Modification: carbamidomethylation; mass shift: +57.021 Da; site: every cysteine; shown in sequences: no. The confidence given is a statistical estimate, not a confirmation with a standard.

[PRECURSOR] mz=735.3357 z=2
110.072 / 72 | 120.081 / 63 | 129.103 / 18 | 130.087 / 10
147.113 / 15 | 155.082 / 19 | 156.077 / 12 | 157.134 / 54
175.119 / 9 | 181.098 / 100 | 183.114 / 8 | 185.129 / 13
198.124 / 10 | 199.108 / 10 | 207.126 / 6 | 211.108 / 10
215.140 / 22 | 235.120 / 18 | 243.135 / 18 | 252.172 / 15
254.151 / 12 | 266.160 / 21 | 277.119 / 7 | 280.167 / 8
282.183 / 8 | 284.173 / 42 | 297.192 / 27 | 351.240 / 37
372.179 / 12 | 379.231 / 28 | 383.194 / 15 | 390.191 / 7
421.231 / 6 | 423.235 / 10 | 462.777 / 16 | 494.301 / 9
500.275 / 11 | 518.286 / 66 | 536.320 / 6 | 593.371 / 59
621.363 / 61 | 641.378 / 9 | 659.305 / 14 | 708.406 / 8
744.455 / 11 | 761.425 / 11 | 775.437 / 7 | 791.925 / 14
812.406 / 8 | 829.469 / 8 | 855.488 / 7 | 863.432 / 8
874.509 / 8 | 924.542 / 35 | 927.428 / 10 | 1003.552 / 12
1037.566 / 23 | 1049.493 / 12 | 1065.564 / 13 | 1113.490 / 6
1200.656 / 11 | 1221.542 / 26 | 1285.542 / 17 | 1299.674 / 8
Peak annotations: 175.119 y1 +R; 423.235 y3 +FT; 536.320 y4 +L; 812.406 y6 +EM[+15.9949]; 927.428 y7 +D; 1113.490 y9 +GE; 1285.542 y11 +GD; 185.129 b2 +AI; 863.432 y7-CH4SO; 1049.493 y9-CH4SO; 1221.542 y11-CH4SO; 157.134 a2; 120.081 F immonium
Peptide matches:
- AIGDGEDEM[+15.9949]LFTR: high
Modifications: oxidation on M9
Formula: C61H96N16O24S
Explained intensity: 19%
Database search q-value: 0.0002
Neutral mass: 1468.657 Da
Order taken from the database: A1-I2, G3-D4, G5-E6, E8-M9, F11-T12

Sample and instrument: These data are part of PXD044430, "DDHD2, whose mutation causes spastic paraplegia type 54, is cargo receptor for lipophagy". Sampled organism(s): Homo sapiens. 293T cells transfected with FLAG-DDHD2, treated 24 h with oleic acid, lysed in NP-40; anti-FLAG immunoprecipitation, FLAG peptide elution; LC-MS/MS on Orbitrap Fusion Lumos. Recorded for this sample: strain: 293T; material: cell lysate; genotype: FLAG-DDHD2 overexpression; treatment: oleic acid; extract: anti-FLAG immunoprecipitation. Digest: trypsin. Tandem mass spectra were obtained on Orbitrap Fusion Lumos by means of HCD fragmentation.